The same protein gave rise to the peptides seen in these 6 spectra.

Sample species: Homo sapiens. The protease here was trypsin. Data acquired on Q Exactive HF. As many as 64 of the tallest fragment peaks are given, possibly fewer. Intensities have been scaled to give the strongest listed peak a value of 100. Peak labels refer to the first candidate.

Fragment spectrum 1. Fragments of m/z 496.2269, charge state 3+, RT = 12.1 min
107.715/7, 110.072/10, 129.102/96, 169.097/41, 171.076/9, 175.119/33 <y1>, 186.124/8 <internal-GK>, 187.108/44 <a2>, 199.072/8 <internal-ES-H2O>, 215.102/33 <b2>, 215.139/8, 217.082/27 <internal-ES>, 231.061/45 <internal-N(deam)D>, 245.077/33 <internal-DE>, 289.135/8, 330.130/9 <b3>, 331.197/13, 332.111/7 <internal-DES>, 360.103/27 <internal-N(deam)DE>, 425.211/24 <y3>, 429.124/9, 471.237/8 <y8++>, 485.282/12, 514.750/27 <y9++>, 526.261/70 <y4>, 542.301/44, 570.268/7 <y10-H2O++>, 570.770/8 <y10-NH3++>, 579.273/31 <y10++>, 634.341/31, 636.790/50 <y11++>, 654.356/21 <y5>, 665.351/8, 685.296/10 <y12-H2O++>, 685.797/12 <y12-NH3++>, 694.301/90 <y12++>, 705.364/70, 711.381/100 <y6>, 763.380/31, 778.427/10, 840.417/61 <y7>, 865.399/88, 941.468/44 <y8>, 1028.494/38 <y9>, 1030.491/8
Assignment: VN(deam)DESTEGKTSYR (very high)

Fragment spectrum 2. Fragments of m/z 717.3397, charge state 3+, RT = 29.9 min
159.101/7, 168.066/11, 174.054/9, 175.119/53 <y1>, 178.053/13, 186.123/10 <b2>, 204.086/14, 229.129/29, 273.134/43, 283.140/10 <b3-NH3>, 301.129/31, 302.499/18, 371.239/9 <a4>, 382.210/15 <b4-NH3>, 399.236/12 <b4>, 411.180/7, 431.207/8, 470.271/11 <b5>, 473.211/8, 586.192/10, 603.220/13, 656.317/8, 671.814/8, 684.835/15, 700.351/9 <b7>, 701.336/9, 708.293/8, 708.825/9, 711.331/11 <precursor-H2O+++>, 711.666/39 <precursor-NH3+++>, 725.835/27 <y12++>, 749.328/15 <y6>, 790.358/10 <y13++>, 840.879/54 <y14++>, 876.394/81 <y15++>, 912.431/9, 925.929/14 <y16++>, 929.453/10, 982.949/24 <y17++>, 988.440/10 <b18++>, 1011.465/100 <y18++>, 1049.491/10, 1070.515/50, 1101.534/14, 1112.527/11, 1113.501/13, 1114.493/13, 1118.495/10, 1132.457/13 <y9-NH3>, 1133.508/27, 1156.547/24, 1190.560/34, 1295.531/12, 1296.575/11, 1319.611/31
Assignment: KGNVATEISTERDLGQ(deam)C(cam)DR (high)

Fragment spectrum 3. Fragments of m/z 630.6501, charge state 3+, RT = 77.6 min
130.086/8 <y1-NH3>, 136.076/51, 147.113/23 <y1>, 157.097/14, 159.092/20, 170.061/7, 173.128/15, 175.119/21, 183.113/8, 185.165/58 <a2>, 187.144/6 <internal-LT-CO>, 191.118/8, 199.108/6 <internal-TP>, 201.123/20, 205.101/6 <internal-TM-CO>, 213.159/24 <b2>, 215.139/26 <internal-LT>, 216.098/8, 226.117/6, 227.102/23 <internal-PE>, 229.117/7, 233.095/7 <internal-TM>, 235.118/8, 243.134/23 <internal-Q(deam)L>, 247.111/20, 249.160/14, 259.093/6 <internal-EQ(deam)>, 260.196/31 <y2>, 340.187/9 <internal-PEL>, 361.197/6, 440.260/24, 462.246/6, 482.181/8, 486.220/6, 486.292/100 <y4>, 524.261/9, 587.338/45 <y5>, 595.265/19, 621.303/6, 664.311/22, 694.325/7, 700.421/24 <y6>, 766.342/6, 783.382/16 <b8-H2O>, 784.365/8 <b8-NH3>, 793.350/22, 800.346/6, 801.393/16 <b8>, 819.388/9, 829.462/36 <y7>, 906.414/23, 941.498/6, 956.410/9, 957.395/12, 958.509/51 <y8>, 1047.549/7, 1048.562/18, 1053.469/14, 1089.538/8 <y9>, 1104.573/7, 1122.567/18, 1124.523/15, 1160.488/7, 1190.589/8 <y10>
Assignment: VIGNMGQTMEQ(deam)LTPELK (very high)

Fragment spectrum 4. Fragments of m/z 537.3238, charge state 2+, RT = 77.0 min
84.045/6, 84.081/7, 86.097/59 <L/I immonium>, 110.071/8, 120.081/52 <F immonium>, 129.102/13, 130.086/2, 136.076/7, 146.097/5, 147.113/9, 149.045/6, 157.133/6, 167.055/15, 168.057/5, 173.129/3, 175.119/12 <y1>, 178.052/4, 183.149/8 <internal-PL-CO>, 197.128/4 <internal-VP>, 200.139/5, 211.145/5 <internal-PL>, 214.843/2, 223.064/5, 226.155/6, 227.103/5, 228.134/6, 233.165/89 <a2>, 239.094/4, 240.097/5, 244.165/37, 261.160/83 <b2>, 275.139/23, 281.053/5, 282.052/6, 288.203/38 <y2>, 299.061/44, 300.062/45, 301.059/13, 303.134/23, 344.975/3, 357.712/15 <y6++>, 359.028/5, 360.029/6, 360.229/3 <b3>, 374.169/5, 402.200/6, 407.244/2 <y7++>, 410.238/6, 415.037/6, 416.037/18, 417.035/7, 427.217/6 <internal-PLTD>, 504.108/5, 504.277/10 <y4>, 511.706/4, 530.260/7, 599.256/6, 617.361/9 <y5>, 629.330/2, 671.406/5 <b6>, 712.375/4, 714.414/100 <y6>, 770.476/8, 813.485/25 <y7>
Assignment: FIVPLTDLR (very high)

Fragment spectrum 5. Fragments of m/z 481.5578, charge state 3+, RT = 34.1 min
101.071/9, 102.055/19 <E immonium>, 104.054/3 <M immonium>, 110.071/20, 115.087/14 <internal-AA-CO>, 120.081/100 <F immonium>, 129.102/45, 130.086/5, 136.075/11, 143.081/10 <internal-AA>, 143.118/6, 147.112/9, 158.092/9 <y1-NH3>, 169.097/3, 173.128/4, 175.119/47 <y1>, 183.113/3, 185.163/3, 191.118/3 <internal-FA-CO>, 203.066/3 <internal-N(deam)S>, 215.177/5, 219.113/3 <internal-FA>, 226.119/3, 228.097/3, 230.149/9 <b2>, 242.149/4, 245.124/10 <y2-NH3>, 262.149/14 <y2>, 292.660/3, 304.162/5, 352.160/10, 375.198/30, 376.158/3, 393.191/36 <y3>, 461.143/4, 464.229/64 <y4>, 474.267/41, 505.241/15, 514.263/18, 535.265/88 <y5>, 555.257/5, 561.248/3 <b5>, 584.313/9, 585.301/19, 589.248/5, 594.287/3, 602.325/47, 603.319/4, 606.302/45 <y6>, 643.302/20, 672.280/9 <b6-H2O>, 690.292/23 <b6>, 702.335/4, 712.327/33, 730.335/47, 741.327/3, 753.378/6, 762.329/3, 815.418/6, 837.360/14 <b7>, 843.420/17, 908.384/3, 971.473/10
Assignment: TKN(deam)SEEFAAAMSR (high)

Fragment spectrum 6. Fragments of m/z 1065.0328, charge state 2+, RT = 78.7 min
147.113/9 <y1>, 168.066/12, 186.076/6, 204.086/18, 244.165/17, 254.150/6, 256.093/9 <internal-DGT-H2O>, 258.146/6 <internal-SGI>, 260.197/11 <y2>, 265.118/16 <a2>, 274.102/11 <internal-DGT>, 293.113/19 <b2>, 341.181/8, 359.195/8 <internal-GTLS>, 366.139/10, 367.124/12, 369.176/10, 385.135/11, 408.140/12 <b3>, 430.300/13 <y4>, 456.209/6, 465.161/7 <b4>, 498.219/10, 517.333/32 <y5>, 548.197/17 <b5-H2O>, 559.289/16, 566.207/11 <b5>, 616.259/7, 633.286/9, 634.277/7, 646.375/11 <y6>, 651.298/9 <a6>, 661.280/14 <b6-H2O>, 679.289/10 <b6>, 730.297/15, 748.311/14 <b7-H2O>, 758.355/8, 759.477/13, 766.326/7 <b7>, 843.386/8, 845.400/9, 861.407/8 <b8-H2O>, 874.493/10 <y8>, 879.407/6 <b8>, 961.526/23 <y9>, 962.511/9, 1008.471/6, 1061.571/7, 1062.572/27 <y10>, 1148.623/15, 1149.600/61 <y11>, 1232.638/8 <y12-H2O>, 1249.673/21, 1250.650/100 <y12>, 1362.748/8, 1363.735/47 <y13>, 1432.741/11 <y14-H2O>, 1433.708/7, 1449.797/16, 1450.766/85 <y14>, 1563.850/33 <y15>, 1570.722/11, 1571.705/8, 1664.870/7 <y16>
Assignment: YEDGTLSLTSTSDLQ(deam)SGIIK (very high)

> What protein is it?
Apolipoprotein B-100 (APOB, P04114).